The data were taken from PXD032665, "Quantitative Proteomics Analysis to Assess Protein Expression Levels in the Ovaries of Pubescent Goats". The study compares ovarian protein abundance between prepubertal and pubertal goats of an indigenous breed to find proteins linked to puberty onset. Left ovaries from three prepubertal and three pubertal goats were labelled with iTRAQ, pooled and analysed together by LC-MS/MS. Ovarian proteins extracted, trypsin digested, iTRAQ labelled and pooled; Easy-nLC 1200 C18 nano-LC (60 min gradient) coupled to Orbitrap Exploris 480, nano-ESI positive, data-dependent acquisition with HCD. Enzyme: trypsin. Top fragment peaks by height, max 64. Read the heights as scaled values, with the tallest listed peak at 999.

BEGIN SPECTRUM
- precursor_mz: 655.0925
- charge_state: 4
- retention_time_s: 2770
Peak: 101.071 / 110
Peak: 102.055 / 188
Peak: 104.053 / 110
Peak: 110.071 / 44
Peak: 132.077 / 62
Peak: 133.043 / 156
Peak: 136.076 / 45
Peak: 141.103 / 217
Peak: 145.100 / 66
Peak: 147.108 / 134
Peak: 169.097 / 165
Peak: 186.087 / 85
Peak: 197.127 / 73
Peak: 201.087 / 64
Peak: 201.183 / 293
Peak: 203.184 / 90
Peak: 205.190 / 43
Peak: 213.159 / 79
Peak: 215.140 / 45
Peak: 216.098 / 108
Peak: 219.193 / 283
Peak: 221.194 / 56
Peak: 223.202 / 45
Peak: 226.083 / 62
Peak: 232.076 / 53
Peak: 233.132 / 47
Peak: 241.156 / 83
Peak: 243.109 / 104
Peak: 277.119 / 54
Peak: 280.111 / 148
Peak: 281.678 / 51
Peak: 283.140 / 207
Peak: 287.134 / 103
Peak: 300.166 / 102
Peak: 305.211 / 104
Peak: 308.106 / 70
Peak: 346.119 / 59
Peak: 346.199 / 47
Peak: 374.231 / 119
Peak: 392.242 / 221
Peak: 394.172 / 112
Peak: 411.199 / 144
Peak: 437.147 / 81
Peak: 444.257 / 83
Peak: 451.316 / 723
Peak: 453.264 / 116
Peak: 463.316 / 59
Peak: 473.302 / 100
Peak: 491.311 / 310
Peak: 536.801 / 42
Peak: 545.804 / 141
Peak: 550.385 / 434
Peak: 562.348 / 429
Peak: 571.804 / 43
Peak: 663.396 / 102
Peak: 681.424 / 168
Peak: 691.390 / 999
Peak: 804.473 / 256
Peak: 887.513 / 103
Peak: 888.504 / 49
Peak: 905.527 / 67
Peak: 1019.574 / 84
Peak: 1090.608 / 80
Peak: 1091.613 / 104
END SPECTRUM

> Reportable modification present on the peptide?
Yes. The peptide carries the following: an iTRAQ 8-plex tag on the N-terminus, carbamidomethylation on C9 and an iTRAQ 8-plex tag on K18.

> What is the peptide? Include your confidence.
(itraq8)-SVAEITNAC(cam)FEPANQMVK(itraq8) [99%]

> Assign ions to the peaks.
451.316 (y1); 550.385 (y2); 681.424 (y3); 1091.613 (y7); 392.242 (b1); 491.311 (b2); 562.348 (b3); 691.390 (b4); 804.473 (b5); 905.527 (b6); 1090.608 (b8); 473.302 (b2-H2O); 887.513 (b6-H2O); 463.316 (a2); 663.396 (a4); 141.103 (PA-CO internal); 169.097 (PA internal); 186.087 (NA internal); 197.127 (IT-H2O internal); 201.087 (AE internal); 215.140 (IT internal); 216.098 (TN internal); 232.076 (AC(cam) internal); 243.109 (NQ internal); 277.119 (FE internal); 280.111 (C(cam)F-CO internal); 283.140 (PAN internal); 287.134 (TNA internal); 308.106 (C(cam)F internal); 346.119 (NAC(cam) internal); 411.199 (PANQ internal); 437.147 (C(cam)FE internal); 101.071 (imm Q); 102.055 (imm E); 104.053 (imm M); 133.043 (imm C(cam)); 305.211 (intact tag)

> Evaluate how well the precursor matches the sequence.
The calculated m/z equals 655.0948; accordingly, the error equals -3.5 ppm.

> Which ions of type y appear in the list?
y1, y2, y3 and y7.